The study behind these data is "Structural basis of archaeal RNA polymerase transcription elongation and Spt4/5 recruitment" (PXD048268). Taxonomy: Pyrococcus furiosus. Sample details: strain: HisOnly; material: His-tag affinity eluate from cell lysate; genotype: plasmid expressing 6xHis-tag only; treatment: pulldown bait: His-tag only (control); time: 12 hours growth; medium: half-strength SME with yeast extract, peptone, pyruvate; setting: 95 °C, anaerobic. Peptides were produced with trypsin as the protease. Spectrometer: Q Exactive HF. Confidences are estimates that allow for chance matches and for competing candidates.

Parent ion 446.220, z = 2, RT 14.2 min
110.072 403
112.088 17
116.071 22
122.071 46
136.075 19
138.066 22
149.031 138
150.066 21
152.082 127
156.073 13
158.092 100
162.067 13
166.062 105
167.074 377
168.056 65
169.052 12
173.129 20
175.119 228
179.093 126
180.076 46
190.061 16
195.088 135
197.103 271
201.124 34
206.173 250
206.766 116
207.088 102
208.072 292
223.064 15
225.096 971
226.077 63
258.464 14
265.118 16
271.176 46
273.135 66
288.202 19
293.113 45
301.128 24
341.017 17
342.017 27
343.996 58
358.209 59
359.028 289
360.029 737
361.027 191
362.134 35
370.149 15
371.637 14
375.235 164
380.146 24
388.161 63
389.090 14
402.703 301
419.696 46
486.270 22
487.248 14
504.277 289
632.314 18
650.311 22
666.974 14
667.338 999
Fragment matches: 175.119 y1 +R; 288.202 y2 +L; 375.235 y3 +S; 504.277 y4 +E; 667.338 y5 +Y; 402.703 y6++ +H; 225.096 b2 +SH; 388.161 b3 +Y; 158.092 y1-NH3; 271.176 y2-NH3; 358.209 y3-NH3; 486.270 y4-H2O; 487.248 y4-NH3; 650.311 y5-NH3; 207.088 b2-H2O; 370.149 b3-H2O; 197.103 a2; 173.129 int. SL-CO; 201.124 int. SL; 265.118 int. YE-CO; 273.135 int. HY-CO; 293.113 int. YE; 301.128 int. HY; 362.134 int. YES-H2O; 380.146 int. YES; 110.072 imm. H; 112.088 imm. R-NH3; 136.075 imm. Y
Best candidate: SHYESLR
Certainty: 99%
Matched intensity: 56%